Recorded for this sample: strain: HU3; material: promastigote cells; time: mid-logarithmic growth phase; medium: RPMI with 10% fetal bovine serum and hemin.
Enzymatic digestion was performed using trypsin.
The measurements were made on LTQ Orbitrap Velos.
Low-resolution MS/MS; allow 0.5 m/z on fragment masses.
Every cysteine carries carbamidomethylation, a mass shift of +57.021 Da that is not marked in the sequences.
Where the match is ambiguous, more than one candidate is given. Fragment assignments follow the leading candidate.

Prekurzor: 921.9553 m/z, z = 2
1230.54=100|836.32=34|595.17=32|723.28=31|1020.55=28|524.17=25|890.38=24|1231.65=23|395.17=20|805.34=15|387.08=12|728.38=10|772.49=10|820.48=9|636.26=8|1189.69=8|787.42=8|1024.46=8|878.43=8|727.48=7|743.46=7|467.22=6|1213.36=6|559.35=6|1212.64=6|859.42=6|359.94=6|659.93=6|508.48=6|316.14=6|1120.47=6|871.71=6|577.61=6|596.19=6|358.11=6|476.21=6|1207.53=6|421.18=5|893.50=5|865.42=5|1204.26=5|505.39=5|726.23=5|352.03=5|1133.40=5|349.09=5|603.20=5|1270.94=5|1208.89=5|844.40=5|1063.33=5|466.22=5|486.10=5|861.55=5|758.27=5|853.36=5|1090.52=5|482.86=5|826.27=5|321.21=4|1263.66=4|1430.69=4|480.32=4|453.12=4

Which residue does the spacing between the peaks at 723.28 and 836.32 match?
Peak-to-peak difference 113.04; matches leucine or isoleucine (L/I), residue mass 113.08.

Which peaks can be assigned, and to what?
476.21 (y4), 636.26 (y5 +C), 723.28 (y6 +S), 836.32 (y7 +L), 1020.55 (y9 +IA), 1230.54 (y11 +PL), 1430.69 (y13 +EA), 1120.47 (b11), 1207.53 (b12 +S), 890.38 (y8-NH3), 1212.64 (y11-H2O), 395.17 (b4-H2O), 524.17 (b5-H2O), 595.17 (b6-H2O), 805.34 (b8-H2O), 1189.69 (b12-H2O), 1231.65 (y11+i)

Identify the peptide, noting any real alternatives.
EPADEAPLIALSCNQSK
Match probability: 0.99
Lower-ranked matches: none